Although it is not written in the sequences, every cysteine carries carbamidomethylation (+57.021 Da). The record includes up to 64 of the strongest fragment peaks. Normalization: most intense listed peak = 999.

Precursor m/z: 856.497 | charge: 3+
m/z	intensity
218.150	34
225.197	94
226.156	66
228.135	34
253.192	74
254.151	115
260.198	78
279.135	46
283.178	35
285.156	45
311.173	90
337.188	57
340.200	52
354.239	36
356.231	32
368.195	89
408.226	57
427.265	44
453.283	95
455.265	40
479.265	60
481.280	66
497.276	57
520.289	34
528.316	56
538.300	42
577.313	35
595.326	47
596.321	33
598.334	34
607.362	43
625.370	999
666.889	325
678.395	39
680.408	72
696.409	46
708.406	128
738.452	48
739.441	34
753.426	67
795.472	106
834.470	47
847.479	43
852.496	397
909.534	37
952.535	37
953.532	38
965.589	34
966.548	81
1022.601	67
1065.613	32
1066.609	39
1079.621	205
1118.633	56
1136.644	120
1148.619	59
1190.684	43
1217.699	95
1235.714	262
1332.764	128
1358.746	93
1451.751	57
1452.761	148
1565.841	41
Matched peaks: y2 = 218.150 | y6 = 528.316 | y7 = 625.370 | y8 = 738.452 | y9 = 795.472 | y11 = 965.589 | y12 = 1022.601 | y16^2+ = 666.889 | b3 = 228.135 | b9 = 696.409 | b10 = 753.426 | b11 = 852.496 | b13 = 966.548 | b14 = 1079.621 | b15 = 1136.644 | b16 = 1235.714 | b17 = 1332.764 | b9-H2O = 678.395 | b15-H2O = 1118.633 | b16-H2O = 1217.699 | int. GVP = 254.151 | int. GLGG = 285.156 | int. GVPG = 311.173 | int. PPAA = 337.188 | int. PGVGG = 368.195 | int. PPAAA = 408.226 | int. PPAAAA = 479.265 | int. PGVGGL = 481.280
Likeliest peptide: VGAAGLGGLGVGGLGVPGVGGLGGIPPAAAAK (0.99)
Mods: none; Formula: C115H195N33O33; Theoretical neutral mass: 2566.4595 Da; Share of listed intensity explained: 66%; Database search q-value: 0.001; Organism: Homo sapiens; Neutral mass: 2566.469 Da; Peptide ends: one end was not made by the enzyme

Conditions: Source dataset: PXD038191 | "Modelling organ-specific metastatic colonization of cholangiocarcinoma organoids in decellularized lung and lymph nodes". Taxonomy: Homo sapiens. The sample: material: decellularized lung tissue. Protease for the digest: trypsin. The instrument in this experiment was Orbitrap Fusion Lumos; ions were fragmented by HCD.